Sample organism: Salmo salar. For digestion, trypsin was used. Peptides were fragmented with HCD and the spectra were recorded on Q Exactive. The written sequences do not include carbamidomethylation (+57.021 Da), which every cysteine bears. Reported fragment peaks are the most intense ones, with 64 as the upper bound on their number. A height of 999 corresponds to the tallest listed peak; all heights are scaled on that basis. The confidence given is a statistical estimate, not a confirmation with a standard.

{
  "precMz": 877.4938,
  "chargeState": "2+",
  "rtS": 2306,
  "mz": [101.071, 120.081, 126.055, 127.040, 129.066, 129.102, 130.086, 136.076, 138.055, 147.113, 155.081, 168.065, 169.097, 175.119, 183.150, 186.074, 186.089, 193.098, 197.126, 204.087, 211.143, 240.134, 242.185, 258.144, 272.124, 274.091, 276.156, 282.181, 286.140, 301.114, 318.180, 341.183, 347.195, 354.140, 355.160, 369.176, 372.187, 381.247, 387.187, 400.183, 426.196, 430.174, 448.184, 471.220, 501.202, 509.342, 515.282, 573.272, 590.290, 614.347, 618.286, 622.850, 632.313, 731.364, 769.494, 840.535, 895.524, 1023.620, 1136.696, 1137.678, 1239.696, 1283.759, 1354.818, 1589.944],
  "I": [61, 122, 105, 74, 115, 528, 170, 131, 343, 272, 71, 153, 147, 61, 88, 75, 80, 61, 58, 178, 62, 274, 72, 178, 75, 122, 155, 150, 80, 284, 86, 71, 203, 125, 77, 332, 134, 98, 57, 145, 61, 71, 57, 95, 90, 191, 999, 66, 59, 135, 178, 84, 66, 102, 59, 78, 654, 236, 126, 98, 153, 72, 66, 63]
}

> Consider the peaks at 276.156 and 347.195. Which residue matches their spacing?
The match is alanine (A): gap 71.039, residue mass 71.037.

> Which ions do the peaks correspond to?
- 101.071: a2
- 120.081: imm. F
- 129.066: b2
- 129.102: y1-18
- 130.086: y1-17
- 147.113: y1
- 169.097: int(PA)
- 183.150: int(PL-28)
- 186.089: b3
- 197.126: int(VP)
- 211.143: int(PL)
- 240.134: int(PAA)
- 242.185: int(IK)
- 258.144: y2-18
- 272.124: int(GDV)
- 276.156: y2
- 282.181: int(PLA)
- 286.140: int(DVA)
- 301.114: b4
- 318.180: int(VAF)
- 347.195: y3
- 369.176: int(PAAE)
- 372.187: a5
- 381.247: int(PLAV)
- 400.183: b5
- 471.220: b6
- 515.282: y5
- 590.290: a7
- 614.347: y6
- 618.286: b7
- 731.364: b8
- 895.524: y9
- 1023.620: y10
- 1136.696: y11
- 1239.696: b13
- 1283.759: y12
- 1354.818: y13

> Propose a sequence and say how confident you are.
- GAGDVAFIKPLAVPAAEK - very high, 99%

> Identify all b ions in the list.
b2, b3, b4, b5, b6, b7, b8 and b13.

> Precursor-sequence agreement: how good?
Referenced to the computed m/z of 877.4960, the error is -2.5 ppm.

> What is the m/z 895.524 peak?
The ion y9 accounts for m/z 895.524: the last 9 residues (PLAVPAAEK), charge 1+.